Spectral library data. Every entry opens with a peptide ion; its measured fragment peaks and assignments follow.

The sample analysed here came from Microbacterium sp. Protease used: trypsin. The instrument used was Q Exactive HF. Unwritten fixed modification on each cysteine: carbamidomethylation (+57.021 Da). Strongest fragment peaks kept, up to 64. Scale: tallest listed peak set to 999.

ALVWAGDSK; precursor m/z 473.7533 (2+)
70.066 16
72.077 19
72.081 594 imm(V)
74.061 16
84.045 22
84.081 48 imm(K-NH3)
86.097 575 imm(L/I)
102.056 13
120.081 21
127.087 128
129.102 138 y1-H2O
130.065 41
130.086 18 y1-NH3
132.081 20
140.071 11
141.066 12
147.113 70 y1
157.134 999 a2
159.091 143 imm(W)
175.119 23
185.129 790 b2
185.165 54 int. LV-CO
187.087 44
203.103 48
213.160 14 int. LV
216.134 61 y2-H2O
230.129 19 int. WA-CO
234.145 326 y2
239.175 54
241.096 13
258.123 51 int. WA
258.160 75 int. VW-CO
260.196 34
284.196 65 b3
286.155 137 int. VW
331.124 43 int. AGDS
349.170 50 y3
357.192 17 int. VWA
388.184 15 y4-H2O
406.194 183 y4
413.145 23
430.173 66 int. WAGD
459.217 17 y5-H2O
477.231 403 y5
645.306 14
646.283 18 y6-NH3
663.310 435 y6
663.436 19
716.462 13
762.377 233 y7
Match probability: 99%

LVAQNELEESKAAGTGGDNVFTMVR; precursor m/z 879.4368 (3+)
183.076 70
185.127 34
185.164 999 a2
187.144 139
200.103 213 int. AQ
201.086 31
204.134 39
213.159 633 b2
215.139 132 int. EL-CO
216.098 26 int. GTG
216.134 86 int. SK
226.081 51 int. NE-H2O
243.107 39 int. QN
243.133 47 int. EL
244.092 107 int. NE
259.091 33 int. EE
274.186 74 y2
284.196 132 b3
286.174 32
290.145 78
297.119 32
299.170 44 int. VAQ
301.223 58
314.143 56 int. AQN
327.167 44
328.223 38
355.125 44
357.176 80 int. NEL
399.260 29
405.226 70 y3
412.254 54 b4
426.161 48
443.187 78 int. AQNE
468.211 54
486.220 36 int. NELE
506.275 126 y4
509.269 39 b5-NH3
556.270 34
638.313 51 b6-NH3
653.343 317 y5
655.336 52 b6
685.322 32
752.408 75 y6
866.457 187 y7
901.414 43
935.436 42
981.476 59 y8
1022.486 27
1038.498 96 y9
1095.520 252 y10
1100.526 48
1113.534 72 b10
1171.550 46
1196.565 84 y11
1212.574 38 y23^2
1213.086 84 y23^2+i
1235.570 47 y12-H2O
1253.593 357 y12
1324.627 280 y13
1395.665 257 y14
1523.769 55 y15
1610.794 47 y16
1611.811 54
1740.834 29
Match probability: 99%

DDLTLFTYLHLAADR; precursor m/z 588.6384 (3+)
136.076 999 imm(Y)
160.726 143
175.119 984 y1
185.056 821
187.144 940 int. LT-CO
201.124 146
203.067 519 a2
215.139 904 int. LT
231.061 595 b2
233.165 165
251.152 242 int. LH
427.182 245 b4-H2O
432.222 531 y4
545.307 559 y5
682.365 699 y6
795.444 243 y7
958.503 162 y8
959.516 180
1059.557 281 y9
Match probability: 99%